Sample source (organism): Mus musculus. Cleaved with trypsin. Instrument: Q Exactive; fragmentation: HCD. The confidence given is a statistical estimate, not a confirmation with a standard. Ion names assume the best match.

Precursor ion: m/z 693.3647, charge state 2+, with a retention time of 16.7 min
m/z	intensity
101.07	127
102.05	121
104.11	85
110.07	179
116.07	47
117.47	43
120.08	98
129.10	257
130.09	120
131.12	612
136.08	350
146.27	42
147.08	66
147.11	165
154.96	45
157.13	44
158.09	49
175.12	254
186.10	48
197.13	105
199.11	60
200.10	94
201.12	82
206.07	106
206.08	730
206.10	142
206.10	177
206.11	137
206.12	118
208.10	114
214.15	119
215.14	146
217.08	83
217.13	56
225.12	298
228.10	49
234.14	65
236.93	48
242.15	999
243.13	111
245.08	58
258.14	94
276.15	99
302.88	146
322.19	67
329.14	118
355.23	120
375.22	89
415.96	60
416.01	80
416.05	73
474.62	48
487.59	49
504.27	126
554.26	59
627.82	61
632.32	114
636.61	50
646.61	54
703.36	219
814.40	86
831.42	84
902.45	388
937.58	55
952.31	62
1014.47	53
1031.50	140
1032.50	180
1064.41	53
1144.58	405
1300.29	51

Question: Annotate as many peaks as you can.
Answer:
  147.11 y1
  276.15 y2
  375.22 y3
  504.27 y4
  632.32 y5
  703.36 y6
  831.42 y7
  902.45 y8
  1031.50 y9
  1144.58 y10
  242.15 b2
  355.23 b3
  129.10 y1-H2O
  130.09 y1-NH3
  258.14 y2-H2O
  814.40 y7-NH3
  1014.47 y9-NH3
  627.82 y11-H2O²⁺
  225.12 b2-NH3
  214.15 a2
  329.14 int(EAQ)
  101.07 imm. Q
  102.05 imm. E
  1032.50 y9 iso1

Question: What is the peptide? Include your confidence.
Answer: LQLEAQAQEVQ[Deamidated]K (very high, 99%)